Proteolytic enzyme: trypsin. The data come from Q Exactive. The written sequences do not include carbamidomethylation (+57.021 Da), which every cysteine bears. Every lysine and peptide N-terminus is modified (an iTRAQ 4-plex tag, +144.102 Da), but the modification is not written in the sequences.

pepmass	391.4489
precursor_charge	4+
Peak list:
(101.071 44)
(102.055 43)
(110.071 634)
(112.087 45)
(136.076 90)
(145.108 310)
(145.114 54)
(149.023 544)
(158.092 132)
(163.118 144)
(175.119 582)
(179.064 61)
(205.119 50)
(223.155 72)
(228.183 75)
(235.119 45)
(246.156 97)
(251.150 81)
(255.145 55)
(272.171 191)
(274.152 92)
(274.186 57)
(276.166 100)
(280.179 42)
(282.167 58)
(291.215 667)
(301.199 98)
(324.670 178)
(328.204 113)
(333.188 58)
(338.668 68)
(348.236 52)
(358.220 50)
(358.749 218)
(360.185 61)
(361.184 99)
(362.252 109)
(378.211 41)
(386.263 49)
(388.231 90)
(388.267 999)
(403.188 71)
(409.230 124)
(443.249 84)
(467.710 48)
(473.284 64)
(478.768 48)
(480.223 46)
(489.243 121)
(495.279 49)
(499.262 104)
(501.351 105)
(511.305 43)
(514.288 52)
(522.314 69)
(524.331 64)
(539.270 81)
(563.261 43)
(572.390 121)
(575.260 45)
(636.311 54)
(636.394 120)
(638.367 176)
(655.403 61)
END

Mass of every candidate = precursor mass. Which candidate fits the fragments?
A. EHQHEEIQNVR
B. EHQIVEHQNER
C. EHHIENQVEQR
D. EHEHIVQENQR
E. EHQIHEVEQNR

Choice A, EHQHEEIQNVR. Tally of matched b and y ions: 8 for A, 3 for B, 2 for C, 2 for D and 3 for E.

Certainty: confident, 99%
Assignments: 110.071 = immonium H | 175.119 = y1 | 145.108 = intact tag | 158.092 = y1-NH3 | 499.262 = y4-NH3 | 246.156 = a1 | 274.152 = b1 | 388.231 = y3 | 539.270 = b3 | 403.188 = b5++ | 338.668 = b4++ | 274.186 = y2 | 636.311 = y10-H2O++ | 467.710 = b6++ | 112.087 = immonium R-NH3 | 101.071 = immonium Q | 102.055 = immonium E